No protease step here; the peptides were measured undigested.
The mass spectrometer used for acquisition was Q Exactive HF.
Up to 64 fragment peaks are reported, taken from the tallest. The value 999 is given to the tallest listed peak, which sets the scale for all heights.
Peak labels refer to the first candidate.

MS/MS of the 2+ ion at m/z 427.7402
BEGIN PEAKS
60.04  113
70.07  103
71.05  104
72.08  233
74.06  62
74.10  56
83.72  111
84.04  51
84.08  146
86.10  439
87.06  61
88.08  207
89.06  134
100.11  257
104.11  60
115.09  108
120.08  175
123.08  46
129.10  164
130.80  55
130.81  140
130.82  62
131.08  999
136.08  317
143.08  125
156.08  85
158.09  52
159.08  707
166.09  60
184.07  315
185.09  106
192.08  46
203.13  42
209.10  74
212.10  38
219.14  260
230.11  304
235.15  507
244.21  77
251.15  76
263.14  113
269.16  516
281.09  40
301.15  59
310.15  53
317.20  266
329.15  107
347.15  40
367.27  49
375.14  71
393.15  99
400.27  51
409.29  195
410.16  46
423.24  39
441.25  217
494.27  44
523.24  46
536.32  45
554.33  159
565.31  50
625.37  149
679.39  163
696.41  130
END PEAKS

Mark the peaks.
269.16 = y2+ | 441.25 = y4+ | 554.33 = y5+ | 625.37 = y6+ | 696.41 = y7+ | 159.08 = b2+ | 230.11 = b3+ | 301.15 = b4+ | 251.15 = y2-H2O+ | 423.24 = y4-H2O+ | 536.32 = y5-H2O+ | 212.10 = b3-H2O+ | 60.04 = a1+ | 131.08 = a2+ | 310.15 = int(TAH) | 74.06 = T immonium | 86.10 = L/I immonium

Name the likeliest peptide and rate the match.
SAAALTAHL - almost certain

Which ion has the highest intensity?
What appears at m/z 131.08 is a2+, namely the first 2 residues (SA), charge 1+, minus CO.

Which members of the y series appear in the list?
y2, y4, y5, y6 and y7.

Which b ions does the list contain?
b2, b3 and b4.